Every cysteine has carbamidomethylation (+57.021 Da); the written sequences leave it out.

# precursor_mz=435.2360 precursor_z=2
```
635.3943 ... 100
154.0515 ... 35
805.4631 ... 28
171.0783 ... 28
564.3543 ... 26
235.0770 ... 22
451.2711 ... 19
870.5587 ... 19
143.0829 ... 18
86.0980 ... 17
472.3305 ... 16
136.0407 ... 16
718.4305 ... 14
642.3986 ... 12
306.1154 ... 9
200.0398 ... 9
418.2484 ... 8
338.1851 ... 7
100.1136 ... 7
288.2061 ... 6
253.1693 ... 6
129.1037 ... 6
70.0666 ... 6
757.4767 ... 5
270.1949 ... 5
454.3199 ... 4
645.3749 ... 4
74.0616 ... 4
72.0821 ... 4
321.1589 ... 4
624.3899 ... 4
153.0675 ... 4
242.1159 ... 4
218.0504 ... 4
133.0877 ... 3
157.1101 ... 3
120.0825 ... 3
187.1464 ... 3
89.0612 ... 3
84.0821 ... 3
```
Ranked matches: {"SM(ox)AIIRY": "very strong"}
Modified residues: oxidation on M2 | Calculated monoisotopic mass: 868.4477 Da | Share of listed intensity explained: 53% | Bonds covered: 4 of 6 | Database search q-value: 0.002 | Source protein: Glutathione S-transferase class-mu 26 kDa isozyme (P08515) | Position in protein: 68-74 | Taxon: Schistosoma japonicum | Residues whose order the peaks leave open: S1-M2, R6-Y7
Annotation:
338.1851 y2
451.2711 y3
564.3543 y4
635.3943 y5
235.0770 b2
306.1154 b3
321.1589 y2-NH3
718.4305 y6-CH4SO
171.0783 b2-CH4SO
242.1159 b3-CH4SO
624.3899 b6-CH4SO
270.1949 internal-IR
454.3199 internal-AIIR
86.0980 imm. L/I

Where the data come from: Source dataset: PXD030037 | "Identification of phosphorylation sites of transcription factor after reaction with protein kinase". Sample source (organism): Malus domestica. The study asks whether the apple kinase MdMPK4 phosphorylates the transcription factor MdERF17, which contributes to chlorophyll degradation in fruit peel. An in vitro kinase assay was run and the reaction product was analysed by LC-MS/MS to map phosphorylation sites. Enzyme used for proteolysis: chymotrypsin. Mass spectrometer: Q Exactive.